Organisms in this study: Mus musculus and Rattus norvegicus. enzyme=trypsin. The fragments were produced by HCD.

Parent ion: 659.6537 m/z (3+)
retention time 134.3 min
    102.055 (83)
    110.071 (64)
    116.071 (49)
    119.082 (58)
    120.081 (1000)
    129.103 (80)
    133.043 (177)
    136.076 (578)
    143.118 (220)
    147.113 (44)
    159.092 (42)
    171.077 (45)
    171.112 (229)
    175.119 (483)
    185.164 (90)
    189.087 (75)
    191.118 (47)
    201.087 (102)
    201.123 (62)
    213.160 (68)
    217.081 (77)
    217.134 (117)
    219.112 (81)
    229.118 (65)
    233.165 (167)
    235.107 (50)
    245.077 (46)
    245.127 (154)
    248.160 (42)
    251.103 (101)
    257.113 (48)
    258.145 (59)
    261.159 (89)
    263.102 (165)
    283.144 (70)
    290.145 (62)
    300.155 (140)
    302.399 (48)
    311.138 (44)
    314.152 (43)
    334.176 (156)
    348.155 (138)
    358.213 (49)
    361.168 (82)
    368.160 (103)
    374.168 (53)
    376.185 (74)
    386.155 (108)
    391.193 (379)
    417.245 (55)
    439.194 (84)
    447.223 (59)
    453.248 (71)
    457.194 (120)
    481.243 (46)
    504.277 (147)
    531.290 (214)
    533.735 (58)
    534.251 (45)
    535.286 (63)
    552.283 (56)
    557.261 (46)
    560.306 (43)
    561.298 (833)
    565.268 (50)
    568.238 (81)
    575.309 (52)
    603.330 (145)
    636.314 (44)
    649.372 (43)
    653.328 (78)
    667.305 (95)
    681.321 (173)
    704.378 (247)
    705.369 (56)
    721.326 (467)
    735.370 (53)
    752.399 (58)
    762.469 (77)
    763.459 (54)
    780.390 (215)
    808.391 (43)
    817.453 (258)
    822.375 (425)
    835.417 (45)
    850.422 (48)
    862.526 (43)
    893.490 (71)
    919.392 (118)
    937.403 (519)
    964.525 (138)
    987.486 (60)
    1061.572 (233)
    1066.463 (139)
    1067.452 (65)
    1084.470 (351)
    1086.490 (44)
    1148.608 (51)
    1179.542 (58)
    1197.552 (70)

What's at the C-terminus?
Arginine [R].

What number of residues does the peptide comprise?
Length: 17 residues.

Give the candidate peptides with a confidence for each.
- LGYFAEVLFDTC[+57.0215]GITDR	99%

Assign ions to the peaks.
- 175.119: y1
- 290.145: y2
- 391.193: y3
- 504.277: y4
- 561.298: y5
- 721.326: y6
- 361.168: y6^2+
- 822.375: y7
- 937.403: y8
- 1084.470: y9
- 1197.552: y10
- 171.112: b2
- 334.176: b3
- 481.243: b4
- 552.283: b5
- 681.321: b6
- 780.390: b7
- 374.168: y3-17
- 919.392: y8-18
- 1066.463: y9-18
- 1067.452: y9-17
- 533.735: y9-18^2+
- 1179.542: y10-18
- 143.118: a2
- 453.248: a4
- 653.328: a6
- 752.399: a7
- 185.164: internal VL-28
- 189.087: internal DT-28
- 191.118: internal FA-28
- 201.087: internal AE
- 201.123: internal EV-28
- 213.160: internal VL
- 217.081: internal DT
- 219.112: internal FA
- 229.118: internal EV
- 233.165: internal LF-28
- 235.107: internal FD-28
- 261.159: internal LF
- 263.102: internal FD
- 283.144: internal YF-28
- 300.155: internal AEV
- 311.138: internal YF
- 348.155: internal FAE
- 368.160: internal GYF
- 376.185: internal LFD
- 439.194: internal GYFA
- 447.223: internal FAEV
- 102.055: imm(E)
- 120.081: imm(F)
- 133.043: imm(C(cam))
- 136.076: imm(Y)

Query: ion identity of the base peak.
Ion: imm(F). m/z: 120.081. Corresponds to the immonium ion of phenylalanine.